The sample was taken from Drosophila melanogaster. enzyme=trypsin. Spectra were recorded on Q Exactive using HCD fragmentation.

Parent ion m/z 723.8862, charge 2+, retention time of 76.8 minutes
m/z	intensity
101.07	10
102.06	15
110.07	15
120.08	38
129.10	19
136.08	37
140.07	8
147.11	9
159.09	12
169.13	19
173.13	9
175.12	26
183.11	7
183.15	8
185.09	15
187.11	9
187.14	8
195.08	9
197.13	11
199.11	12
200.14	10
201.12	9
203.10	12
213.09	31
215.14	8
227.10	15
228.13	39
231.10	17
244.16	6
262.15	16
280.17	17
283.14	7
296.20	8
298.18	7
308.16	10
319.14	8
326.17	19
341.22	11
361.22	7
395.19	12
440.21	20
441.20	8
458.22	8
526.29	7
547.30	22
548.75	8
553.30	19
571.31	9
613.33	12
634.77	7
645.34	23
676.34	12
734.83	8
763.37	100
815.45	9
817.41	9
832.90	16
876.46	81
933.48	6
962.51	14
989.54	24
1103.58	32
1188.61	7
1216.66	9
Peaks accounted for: 175.12 [y1], 262.15 [y2], 361.22 [y3], 547.30 [y4], 676.34 [y5], 763.37 [y6], 876.46 [y7], 989.54 [y8], 1103.58 [y9], 1216.66 [y10], 231.10 [b2], 458.22 [b4], 571.31 [b5], 213.09 [b2-H2O], 326.17 [b3-H2O], 440.21 [b4-H2O], 441.20 [b4-NH3], 553.30 [b5-H2O], 102.06 [a1], 203.10 [a2], 173.13 [internal-IS-CO], 183.11 [internal-IS-H2O], 187.11 [internal-VS], 187.14 [internal-TL-CO], 197.13 [internal-TL-H2O], 200.14 [internal-LN-CO], 201.12 [internal-IS], 215.14 [internal-TL], 228.13 [internal-LN], 341.22 [internal-LNL], 159.09 [immonium W]
Possible identities: {"ETLNLISEWVSR": "99%"}
Modified residues: none | Precursor error: +4.4 ppm | Intensity explained: 60% | Bond coverage: 10 of 11 | Species: Drosophila melanogaster | Measured neutral mass: 1445.758 Da | Stretches of unproven order: E1-T2